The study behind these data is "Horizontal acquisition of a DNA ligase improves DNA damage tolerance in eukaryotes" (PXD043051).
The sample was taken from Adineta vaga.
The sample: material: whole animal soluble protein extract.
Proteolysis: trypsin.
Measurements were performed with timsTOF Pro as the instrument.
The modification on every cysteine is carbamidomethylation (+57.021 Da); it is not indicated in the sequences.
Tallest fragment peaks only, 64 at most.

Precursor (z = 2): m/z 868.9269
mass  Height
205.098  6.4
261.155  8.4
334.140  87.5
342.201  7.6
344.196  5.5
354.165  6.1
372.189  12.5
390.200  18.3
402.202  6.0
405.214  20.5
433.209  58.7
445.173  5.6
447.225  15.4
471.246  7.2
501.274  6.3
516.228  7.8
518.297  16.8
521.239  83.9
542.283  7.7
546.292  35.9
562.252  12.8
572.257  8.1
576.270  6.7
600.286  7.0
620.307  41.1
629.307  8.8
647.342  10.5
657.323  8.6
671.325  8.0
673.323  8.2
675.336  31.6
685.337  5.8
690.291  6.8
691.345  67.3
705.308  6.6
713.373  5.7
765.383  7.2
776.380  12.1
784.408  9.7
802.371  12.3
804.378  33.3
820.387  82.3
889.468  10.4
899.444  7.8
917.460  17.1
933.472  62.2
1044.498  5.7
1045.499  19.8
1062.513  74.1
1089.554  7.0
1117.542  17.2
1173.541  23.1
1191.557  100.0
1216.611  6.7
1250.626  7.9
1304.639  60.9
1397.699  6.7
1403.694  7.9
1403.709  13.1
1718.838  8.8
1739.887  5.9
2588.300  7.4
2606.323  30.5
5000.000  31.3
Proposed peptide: GFEVLEELEAVMENK, probability 99%
Modified residues: none
Elemental formula: C76H121N17O27S
Precursor mass error: +3.1 ppm
Backbone bonds with an ion: 12 of 14
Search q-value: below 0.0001
Measured neutral mass: 1735.839 Da
Stretches of unproven order: G1-F2, N14-K15
Annotated peaks: [(261.155, "y2"), (390.200, "y3"), (521.239, "y4"), (620.307, "y5"), (691.345, "y6"), (820.387, "y7"), (933.472, "y8"), (1062.513, "y9"), (1191.557, "y10"), (1304.639, "y11"), (1403.709, "y12"), (205.098, "b2"), (334.140, "b3"), (433.209, "b4"), (546.292, "b5"), (675.336, "b6"), (804.378, "b7"), (917.460, "b8"), (1117.542, "b10"), (1216.611, "b11"), (372.189, "y3-H2O"), (802.371, "y7-H2O"), (1044.498, "y9-H2O"), (1173.541, "y10-H2O"), (657.323, "b6-H2O"), (899.444, "b8-H2O"), (405.214, "a4"), (518.297, "a5"), (647.342, "a6"), (776.380, "a7"), (889.468, "a8"), (1089.554, "a10"), (342.201, "int(EVL)"), (471.246, "int(EVLE)")]